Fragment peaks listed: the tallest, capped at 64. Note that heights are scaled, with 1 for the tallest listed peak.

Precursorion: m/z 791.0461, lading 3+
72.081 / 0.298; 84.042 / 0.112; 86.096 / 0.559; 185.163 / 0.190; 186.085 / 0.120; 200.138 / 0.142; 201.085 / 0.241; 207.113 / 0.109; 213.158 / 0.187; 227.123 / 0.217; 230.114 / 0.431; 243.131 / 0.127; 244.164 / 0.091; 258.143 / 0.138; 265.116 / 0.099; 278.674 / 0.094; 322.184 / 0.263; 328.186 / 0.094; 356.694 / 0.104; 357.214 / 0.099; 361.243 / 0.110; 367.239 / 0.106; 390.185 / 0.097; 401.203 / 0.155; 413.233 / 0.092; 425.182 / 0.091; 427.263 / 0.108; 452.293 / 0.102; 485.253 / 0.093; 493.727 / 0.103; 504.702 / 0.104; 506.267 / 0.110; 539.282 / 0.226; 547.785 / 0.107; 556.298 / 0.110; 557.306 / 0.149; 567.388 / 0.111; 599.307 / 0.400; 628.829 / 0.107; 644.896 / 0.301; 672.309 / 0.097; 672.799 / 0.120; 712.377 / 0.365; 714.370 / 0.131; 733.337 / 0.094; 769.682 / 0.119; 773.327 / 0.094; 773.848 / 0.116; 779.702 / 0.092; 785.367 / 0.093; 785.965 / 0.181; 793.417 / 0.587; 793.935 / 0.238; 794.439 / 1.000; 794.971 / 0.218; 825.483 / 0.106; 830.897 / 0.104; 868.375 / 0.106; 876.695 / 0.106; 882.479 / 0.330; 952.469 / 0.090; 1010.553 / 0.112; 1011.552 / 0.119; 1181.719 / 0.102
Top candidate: LVGSLEDSAEDGSTQGLINYFR (favoured); or IVGSLEDSAEDGSTQGLINYFR (outside chance)
Observed mass: 2370.116 Da
Fragment ions for the first candidate:
m/z 86.096: L/I immonium
m/z 712.377: y5
m/z 882.479: y7
m/z 72.081: V immonium
m/z 322.184: y2
m/z 185.163: a2
m/z 213.158: b2
m/z 258.143: int GSL
m/z 714.370: b7
m/z 243.131: y3++
m/z 1011.552: y8 isotope
m/z 1010.553: y8
m/z 556.298: y9++
m/z 547.785: y9-NH3++
m/z 356.694: y5++
m/z 452.293: b5-H2O
m/z 357.214: b4
m/z 485.253: y3
m/z 785.367: prec-NH3+++
m/z 413.233: y6++
m/z 425.182: int NYF

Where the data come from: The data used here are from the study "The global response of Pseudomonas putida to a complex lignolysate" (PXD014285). Origin (species): Pseudomonas putida KT2440. Sample details: strain: KT2440; material: cell pellet; time: 10 hours. Cleaved with trypsin. Source instrument: 6550 iFunnel Q-TOF LC/MS.